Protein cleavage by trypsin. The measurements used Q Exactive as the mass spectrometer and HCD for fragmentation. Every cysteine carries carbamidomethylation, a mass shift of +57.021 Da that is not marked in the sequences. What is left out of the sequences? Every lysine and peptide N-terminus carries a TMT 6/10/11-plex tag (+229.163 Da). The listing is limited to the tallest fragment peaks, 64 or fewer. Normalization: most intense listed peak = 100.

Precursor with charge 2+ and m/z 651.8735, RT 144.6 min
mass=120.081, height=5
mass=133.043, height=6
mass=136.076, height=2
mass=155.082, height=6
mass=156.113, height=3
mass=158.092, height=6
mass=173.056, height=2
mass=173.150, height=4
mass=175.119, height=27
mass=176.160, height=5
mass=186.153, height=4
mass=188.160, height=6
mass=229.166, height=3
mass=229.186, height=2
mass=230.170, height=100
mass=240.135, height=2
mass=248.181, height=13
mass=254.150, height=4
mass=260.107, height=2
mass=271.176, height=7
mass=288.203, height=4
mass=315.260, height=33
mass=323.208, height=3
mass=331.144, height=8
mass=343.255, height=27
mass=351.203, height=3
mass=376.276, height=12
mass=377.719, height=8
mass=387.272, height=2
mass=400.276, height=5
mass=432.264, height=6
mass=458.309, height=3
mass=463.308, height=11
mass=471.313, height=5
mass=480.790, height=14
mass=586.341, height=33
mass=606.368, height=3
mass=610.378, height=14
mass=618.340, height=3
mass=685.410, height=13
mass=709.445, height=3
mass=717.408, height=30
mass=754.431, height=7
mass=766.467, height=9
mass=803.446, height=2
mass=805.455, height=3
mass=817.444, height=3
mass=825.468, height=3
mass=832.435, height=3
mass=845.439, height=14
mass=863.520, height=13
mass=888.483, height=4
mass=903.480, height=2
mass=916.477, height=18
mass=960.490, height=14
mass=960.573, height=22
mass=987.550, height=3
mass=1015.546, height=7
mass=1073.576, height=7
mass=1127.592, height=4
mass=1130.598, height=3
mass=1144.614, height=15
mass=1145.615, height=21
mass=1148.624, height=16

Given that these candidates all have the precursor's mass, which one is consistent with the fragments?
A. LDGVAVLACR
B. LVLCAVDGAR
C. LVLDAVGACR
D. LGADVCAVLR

D, sequence LGADVCAVLR. Ion types: b and y; matched: 5 for A, 3 for B, 3 for C and 17 for D.

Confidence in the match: very high, 99%
Peak labels: 175.119 y1 | 288.203 y2 | 387.272 y3 | 458.309 y4 | 618.340 y5 | 717.408 y6 | 832.435 y7 | 903.480 y8 | 960.490 y9 | 343.255 b1 | 400.276 b2 | 471.313 b3 | 586.341 b4 | 685.410 b5 | 845.439 b6 | 916.477 b7 | 1015.546 b8 | 158.092 y1-NH3 | 271.176 y2-NH3 | 315.260 a1 | 817.444 a6 | 888.483 a7 | 987.550 a8 | 331.144 int VCA | 133.043 imm C(cam) | 230.170 cleaved tag